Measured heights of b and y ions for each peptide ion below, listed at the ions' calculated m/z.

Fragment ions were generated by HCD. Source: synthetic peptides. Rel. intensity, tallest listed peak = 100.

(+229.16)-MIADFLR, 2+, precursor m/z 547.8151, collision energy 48
  175.1190, 100% = y1
  288.2030, 8% = y2
  361.2107, 47% = b1
  435.2714, 45% = y3
  474.2948, 21% = b2
  545.3318, 11% = b3
  550.2984, 2% = y4
  621.3355, 3% = y5
  660.3588, 61% = b4
  734.4196, 3% = y6
  807.4272, 3% = b5

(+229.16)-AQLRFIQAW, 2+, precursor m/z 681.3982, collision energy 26
  205.0972, 21% = y1
  276.1343, 18% = y2
  301.2073, 17% = b1
  479.8054, 11% = b6++
  543.8347, 52% = b7++
  579.3533, 100% = b8++
  820.4464, 10% = y6
  958.6036, 14% = b6
  1061.5891, 27% = y8
  1086.6621, 21% = b7
  1157.6992, 9% = b8

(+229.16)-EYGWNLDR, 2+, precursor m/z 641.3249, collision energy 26
  175.1190, 100% = y1
  290.1459, 2% = y2
  359.2128, 23% = b1
  403.2299, 2% = y3
  517.2729, 3% = y4
  522.2761, 10% = b2
  579.2976, 12% = b3
  703.3522, 3% = y5
  760.3737, 11% = y6
  765.3769, 16% = b4
  879.4199, 28% = b5
  923.4370, 28% = y7
  992.5039, 12% = b6
  1107.5309, 88% = b7

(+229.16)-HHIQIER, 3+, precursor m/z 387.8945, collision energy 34
  175.1190, 34% = y1
  184.1182, 2% = b1++
  252.6477, 37% = b2++
  304.1616, 8% = y2
  309.1897, 8% = b3++
  329.6978, 2% = y5++
  367.2291, 100% = b1
  373.2190, 14% = b4++
  398.2272, 11% = y6++
  417.2456, 28% = y3
  429.7610, 1% = b5++
  504.2880, 60% = b2
  545.3042, 69% = y4
  617.3721, 4% = b3
  658.3882, 27% = y5
  795.4471, 4% = y6

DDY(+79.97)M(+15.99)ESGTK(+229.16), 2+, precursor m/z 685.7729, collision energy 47
  231.0612, 64% = b2
  376.2757, 100% = y1
  474.0908, 50% = b3
  477.3234, 38% = y2
  534.3448, 91% = y3
  621.3769, 99% = y4
  750.4195, 35% = y5

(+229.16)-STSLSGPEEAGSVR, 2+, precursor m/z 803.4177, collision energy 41
  175.1190, 100% = y1
  274.1874, 15% = y2
  317.2022, 55% = b1
  361.2194, 9% = y3
  418.2499, 53% = b2
  422.7116, 1% = y8++
  489.2780, 84% = y5
  505.2820, 88% = b3
  705.3980, 59% = b5
  747.3632, 3% = y7
  762.4195, 72% = b6
  844.4159, 23% = y8
  901.4374, 38% = y9
  988.4694, 65% = y10
  1101.5535, 18% = y11
  1117.5575, 18% = b9
  1188.5946, 29% = b10
  1245.6160, 8% = b11
  1289.6332, 19% = y13
  1332.6481, 5% = b12

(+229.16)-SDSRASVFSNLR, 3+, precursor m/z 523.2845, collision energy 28
  175.1190, 4% = y1
  338.1848, 3% = b4++
  432.2292, 44% = b2
  466.7536, 1% = b7++
  489.2780, 2% = y4
  540.2878, 2% = b8++
  568.8122, 100% = y10++
  583.8038, 2% = b9++
  636.3464, 4% = y5
  640.8253, 7% = b10++
  697.3673, 3% = b11++
  735.4148, 1% = y6
  893.4839, 2% = y8

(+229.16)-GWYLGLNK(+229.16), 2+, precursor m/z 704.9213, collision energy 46
  287.1917, 100% = b1
  376.2757, 29% = y1
  473.2710, 98% = b2
  490.3187, 28% = y2
  603.4027, 8% = y3
  636.3343, 68% = b3
  660.4242, 27% = y4
  749.4184, 24% = b4
  773.5082, 13% = y5
  806.4398, 31% = b5
  919.5239, 5% = b6
  936.5716, 5% = y6
  1033.5668, 3% = b7
  1122.6509, 1% = y7

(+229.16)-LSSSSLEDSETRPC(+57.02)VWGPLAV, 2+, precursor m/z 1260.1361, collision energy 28
  343.2543, 31% = b1
  399.2602, 14% = y4
  430.2863, 17% = b2
  456.2816, 16% = y5
  517.3184, 11% = b3
  604.3503, 11% = b4
  642.3610, 22% = y6
  691.3824, 12% = b5
  804.4664, 11% = b6
  933.5090, 25% = b7
  939.4592, 8% = b15++
  998.5128, 22% = y9
  1032.4989, 34% = b16++
  1048.5360, 86% = b8
  1061.0096, 34% = b17++
  1166.0780, 47% = b19++
  1201.5966, 100% = b20++
  1255.6616, 30% = y11
  1264.6106, 23% = b10
  1471.7362, 61% = y13
  1521.7594, 13% = b12
  1715.8058, 9% = y15

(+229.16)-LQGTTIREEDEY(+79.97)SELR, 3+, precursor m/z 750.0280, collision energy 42
  175.1190, 100% = y1
  288.2030, 89% = y2
  343.2543, 29% = b1
  471.3128, 22% = b2
  500.3111, 10% = b7++
  504.2776, 7% = y4
  528.3343, 17% = b3
  564.8323, 5% = b8++
  629.3820, 29% = b4
  686.8671, 50% = b10++
  730.4297, 27% = b5
  747.3073, 9% = y5
  751.3884, 32% = b11++
  843.5137, 9% = b6
  872.9033, 6% = b12++
  876.3499, 19% = y6
  916.4193, 9% = b13++
  991.3768, 10% = y7

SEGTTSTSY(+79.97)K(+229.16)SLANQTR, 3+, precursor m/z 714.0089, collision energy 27
  175.1190, 9% = y1
  217.0819, 43% = b2
  274.1034, 19% = b3
  276.1666, 6% = y2
  375.1510, 18% = b4
  518.2681, 10% = y4
  573.8433, 11% = y8++
  589.3052, 43% = y5
  695.3581, 21% = y9++
  738.8741, 43% = y10++
  789.3979, 83% = y11++
  832.9139, 100% = y12++
  883.4378, 73% = y13++
  933.9616, 18% = y14++
  962.4724, 99% = y15++

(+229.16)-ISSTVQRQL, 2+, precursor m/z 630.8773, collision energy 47
  132.1019, 11% = y1
  260.1605, 10% = y2
  343.2543, 66% = b1
  416.2616, 14% = y3
  430.2863, 36% = b2
  501.3007, 9% = b7++
  517.3184, 53% = b3
  544.3202, 11% = y4
  618.3660, 100% = b4
  643.3886, 6% = y5
  717.4344, 29% = b5
  744.4363, 5% = y6
  831.4683, 5% = y7
  845.4930, 14% = b6
  918.5003, 20% = y8

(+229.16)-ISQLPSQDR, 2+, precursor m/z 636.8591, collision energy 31
  175.1190, 98% = y1
  290.1459, 4% = y2
  343.2543, 54% = b1
  418.2045, 2% = y3
  430.2863, 16% = b2
  505.2365, 2% = y4
  558.3448, 46% = b3
  602.2892, 41% = y5
  671.4290, 100% = b4
  715.3734, 15% = y6
  843.4319, 10% = y7
  855.5137, 9% = b6
  930.4639, 75% = y8
  983.5723, 6% = b7
  1098.5992, 50% = b8